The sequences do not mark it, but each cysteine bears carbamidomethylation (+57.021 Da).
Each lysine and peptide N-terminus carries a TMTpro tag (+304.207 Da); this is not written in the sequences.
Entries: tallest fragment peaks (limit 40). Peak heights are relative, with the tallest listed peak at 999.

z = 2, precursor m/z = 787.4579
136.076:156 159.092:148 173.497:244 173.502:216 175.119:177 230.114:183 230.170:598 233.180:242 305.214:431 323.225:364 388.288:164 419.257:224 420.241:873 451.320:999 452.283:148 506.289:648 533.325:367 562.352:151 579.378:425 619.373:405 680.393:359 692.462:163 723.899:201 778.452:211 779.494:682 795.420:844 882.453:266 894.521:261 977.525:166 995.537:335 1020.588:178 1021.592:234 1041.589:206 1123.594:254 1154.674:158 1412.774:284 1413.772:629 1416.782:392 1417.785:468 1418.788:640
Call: DIFDSLQK
Match probability: 0.99
Monoisotopic mass: 1572.9009 Da | Error: +0.2 ppm | Intensity explained: 51% | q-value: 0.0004 | Neutral mass: 1572.901 Da | Stretches of unproven order: none
Fragment ions:
136.076 156 unknown
159.092 148 unknown
173.497 244 unknown
173.502 216 unknown
175.119 177 unknown
230.114 183 unknown
230.170 598 unknown
233.180 242 unknown
305.214 431 cleaved tag
323.225 364 unknown
388.288 164 unknown
419.257 224 unknown
420.241 873 b1
451.320 999 y1
452.283 148 unknown
506.289 648 unknown
533.325 367 b2
562.352 151 y2-NH3
579.378 425 y2
619.373 405 unknown
680.393 359 b3
692.462 163 y3
723.899 201 unknown
778.452 211 precursor-H2O++
779.494 682 y4
795.420 844 b4
882.453 266 b5
894.521 261 y5
977.525 166 b6-H2O
995.537 335 b6
1020.588 178 unknown
1021.592 234 unknown
1041.589 206 y6
1123.594 254 b7
1154.674 158 y7
1412.774 284 unknown
1413.772 629 unknown
1416.782 392 unknown
1417.785 468 unknown
1418.788 640 unknown

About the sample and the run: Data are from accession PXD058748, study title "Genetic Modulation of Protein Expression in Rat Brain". Organism of origin: Rattus norvegicus. Digestion: trypsin. Data were collected with HCD fragmentation on Orbitrap Fusion.